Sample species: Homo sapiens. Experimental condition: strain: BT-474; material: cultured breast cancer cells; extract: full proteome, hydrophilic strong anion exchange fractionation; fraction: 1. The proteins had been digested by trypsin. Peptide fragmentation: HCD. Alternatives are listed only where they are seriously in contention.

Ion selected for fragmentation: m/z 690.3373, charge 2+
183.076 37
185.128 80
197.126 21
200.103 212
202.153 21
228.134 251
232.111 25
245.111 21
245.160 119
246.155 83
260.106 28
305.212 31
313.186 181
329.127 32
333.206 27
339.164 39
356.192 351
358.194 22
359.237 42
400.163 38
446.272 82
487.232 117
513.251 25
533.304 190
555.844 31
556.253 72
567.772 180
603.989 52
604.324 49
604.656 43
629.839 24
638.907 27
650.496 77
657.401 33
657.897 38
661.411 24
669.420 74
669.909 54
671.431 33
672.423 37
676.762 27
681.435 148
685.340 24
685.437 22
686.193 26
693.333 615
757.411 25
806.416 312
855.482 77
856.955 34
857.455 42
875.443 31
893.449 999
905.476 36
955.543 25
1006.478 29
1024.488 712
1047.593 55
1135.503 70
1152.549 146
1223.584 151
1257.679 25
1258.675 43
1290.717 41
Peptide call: (carb)-LAQMSIC(cam)SSLAR
Confidence: 0.99
Chemical formula: C55H98N18O19S2
Bonds covered: 10 of 11
Order not fixed by the main ion series: A11-R12
Explained peaks:
183.076 37 unknown
185.128 80 LA internal
197.126 21 unknown
200.103 212 AQ internal
202.153 21 unknown
228.134 251 b2
232.111 25 QM-CO internal
245.111 21 unknown
245.160 119 unknown
246.155 83 y2
260.106 28 QM internal
305.212 31 unknown
313.186 181 unknown
329.127 32 unknown
333.206 27 unknown
339.164 39 b3-NH3
356.192 351 b3
358.194 22 unknown
359.237 42 y3
400.163 38 unknown
446.272 82 y4
487.232 117 b4
513.251 25 unknown
533.304 190 y5
555.844 31 unknown
556.253 72 b5-H2O
567.772 180 y10-H2O^2+
603.989 52 unknown
604.324 49 unknown
604.656 43 unknown
629.839 24 unknown
638.907 27 unknown
650.496 77 unknown
657.401 33 unknown
657.897 38 unknown
661.411 24 unknown
669.420 74 unknown
669.909 54 unknown
671.431 33 unknown
672.423 37 unknown
676.762 27 unknown
681.435 148 unknown
685.340 24 unknown
685.437 22 unknown
686.193 26 unknown
693.333 615 y6
757.411 25 unknown
806.416 312 y7
855.482 77 unknown
856.955 34 unknown
857.455 42 unknown
875.443 31 y8-H2O
893.449 999 y8
905.476 36 unknown
955.543 25 unknown
1006.478 29 y9-H2O
1024.488 712 y9
1047.593 55 unknown
1135.503 70 unknown
1152.549 146 y10
1223.584 151 y11
1257.679 25 unknown
1258.675 43 unknown
1290.717 41 unknown